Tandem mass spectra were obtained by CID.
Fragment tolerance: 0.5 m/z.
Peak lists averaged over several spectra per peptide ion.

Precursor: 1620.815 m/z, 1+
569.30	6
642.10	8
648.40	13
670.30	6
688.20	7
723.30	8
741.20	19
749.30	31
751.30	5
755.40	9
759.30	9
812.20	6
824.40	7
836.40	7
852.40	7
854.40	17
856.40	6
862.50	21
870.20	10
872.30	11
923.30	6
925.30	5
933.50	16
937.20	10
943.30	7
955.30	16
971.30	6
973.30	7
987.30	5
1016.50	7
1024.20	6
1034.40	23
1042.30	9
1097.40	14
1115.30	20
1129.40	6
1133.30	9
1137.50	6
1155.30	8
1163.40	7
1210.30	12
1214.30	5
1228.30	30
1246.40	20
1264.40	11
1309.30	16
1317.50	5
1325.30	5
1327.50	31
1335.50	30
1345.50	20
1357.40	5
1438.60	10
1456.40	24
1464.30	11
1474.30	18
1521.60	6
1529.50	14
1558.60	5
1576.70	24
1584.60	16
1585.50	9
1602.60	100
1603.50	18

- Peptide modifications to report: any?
  Yes. The peptide carries the following: carbamidomethylation on C11.

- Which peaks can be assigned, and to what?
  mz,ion
1602.60,precursor-H2O
1327.50,b(13)-H2O
749.30,y(6)
1228.30,b(12)-H2O
1335.50,y(12)
1456.40,b(14)-H2O
1034.40,y(9)
862.50,y(7)
1115.30,b(11)-H2O
1246.40,b(12) or y(11)-H2O
1345.50,b(13)
741.20,b(8)-H2O
854.40,b(9)-H2O
955.30,b(10)-H2O
933.50,y(8)
1264.40,y(11)
872.30,b(9)
759.30,b(8)
1133.30,b(11)
1521.60,y(14)

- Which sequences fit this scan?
  #1 VGEATETALTC[+57.0215]LVEK: 99%

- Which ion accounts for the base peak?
  The peak at m/z 1602.60 is precursor-H2O: the whole peptide after loss of water.

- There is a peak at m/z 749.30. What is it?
  Peak at m/z 749.30, assigned y(6): the last 6 residues (TCLVEK), charge 1+.

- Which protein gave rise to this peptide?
  Sarcoplasmic/endoplasmic reticulum calcium ATPase 2 (Atp2a2, P11507), residues 437 to 451 (other genes whose proteins hold it: 1).

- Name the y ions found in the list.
  y6, y7, y8, y9, y11, y12 and y14.